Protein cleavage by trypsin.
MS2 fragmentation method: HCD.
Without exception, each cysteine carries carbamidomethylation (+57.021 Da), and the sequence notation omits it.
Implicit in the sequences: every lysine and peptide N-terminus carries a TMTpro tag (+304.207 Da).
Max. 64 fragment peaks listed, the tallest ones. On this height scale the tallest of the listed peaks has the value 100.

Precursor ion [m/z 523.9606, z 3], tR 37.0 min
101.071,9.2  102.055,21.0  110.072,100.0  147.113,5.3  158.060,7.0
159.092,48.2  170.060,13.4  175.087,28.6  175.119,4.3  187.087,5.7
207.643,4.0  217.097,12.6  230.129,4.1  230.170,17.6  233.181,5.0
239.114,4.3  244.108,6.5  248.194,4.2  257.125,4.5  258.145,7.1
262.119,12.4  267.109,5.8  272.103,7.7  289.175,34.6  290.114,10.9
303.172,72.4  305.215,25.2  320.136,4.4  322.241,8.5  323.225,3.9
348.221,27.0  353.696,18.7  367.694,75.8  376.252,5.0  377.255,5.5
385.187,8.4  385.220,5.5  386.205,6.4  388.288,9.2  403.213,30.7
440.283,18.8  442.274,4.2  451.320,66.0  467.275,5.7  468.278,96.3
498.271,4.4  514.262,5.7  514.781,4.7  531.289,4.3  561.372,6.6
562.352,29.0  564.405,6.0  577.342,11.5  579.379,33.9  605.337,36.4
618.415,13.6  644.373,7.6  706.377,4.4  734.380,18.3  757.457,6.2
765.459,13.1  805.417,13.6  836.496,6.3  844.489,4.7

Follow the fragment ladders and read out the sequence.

The precursor m/z of 523.9606 at charge 3+ translates to a neutral mass of 1568.860 Da.

The y series is read from the C-terminus and starts from water plus a proton (19.018):
y1 451.320: +432.302 = K(+304.21)
y2 579.379: +128.059 = Q
y3 765.459: +186.080 = W
y4 836.496: +71.037 = A
From the final y ion to the whole peptide (MH+): 733.37 = residues not identified by this step

b series, read from the N-terminus, beginning at a proton (1.007):
b1 468.278: +467.271 = Y with the terminal +304.21
b2 605.337: +137.059 = H
b3 734.380: +129.043 = E
b4 805.417: +71.037 = A
Between the last b ion and the whole peptide (MH+ - H2O): 746.44 = residues not identified by this step

Answer: the peptide is YHEAWQK, with calculated mass 1568.860 Da.

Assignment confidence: 0.99
Marked peaks: 110.072 (Imm-H); 468.278 (b1); 367.694 (b3^2); 303.172 (b2^2); 451.320 (y1); 159.092 (Imm-W); 605.337 (b2); 579.379 (y2); 403.213 (b4^2); 562.352 (y2-17); 305.215 (intact tag); 102.055 (Imm-E); 440.283 (a1); 734.380 (b3); 805.417 (b4); 765.459 (y3); 577.342 (a2); 101.071 (Imm-Q); 561.372 (y2-18); 836.496 (y4); 267.109 (int. HE); 239.114 (int. HE-28)